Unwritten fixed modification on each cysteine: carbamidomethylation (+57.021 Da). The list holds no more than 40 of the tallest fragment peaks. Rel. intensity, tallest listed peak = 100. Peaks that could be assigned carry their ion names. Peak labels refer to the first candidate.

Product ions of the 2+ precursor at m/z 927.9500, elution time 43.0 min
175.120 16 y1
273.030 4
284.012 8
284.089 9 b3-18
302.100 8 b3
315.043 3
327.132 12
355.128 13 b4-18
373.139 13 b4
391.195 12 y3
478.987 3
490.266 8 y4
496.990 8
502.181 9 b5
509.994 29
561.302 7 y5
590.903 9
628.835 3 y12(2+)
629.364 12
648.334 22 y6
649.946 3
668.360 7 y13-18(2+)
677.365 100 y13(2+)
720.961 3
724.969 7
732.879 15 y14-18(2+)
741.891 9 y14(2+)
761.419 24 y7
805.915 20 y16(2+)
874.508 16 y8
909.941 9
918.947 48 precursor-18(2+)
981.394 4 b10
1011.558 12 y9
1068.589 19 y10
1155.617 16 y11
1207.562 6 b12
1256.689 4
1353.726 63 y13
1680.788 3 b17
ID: EDGAEPTSGHLLSAVTN(+0.98)R (0.99)
Molecular formula: C76H123N23O31 | Calculated monoisotopic mass: 1853.8755 Da | Error: +5.3 ppm | Matched intensity: 81% | Bond coverage: 15 of 17 | Precursor neutral mass: 1853.885 Da | Order not fixed by the main ion series: E1-D2, T16-N17

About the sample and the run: Source organism: Homo sapiens. Peptides were fragmented with HCD.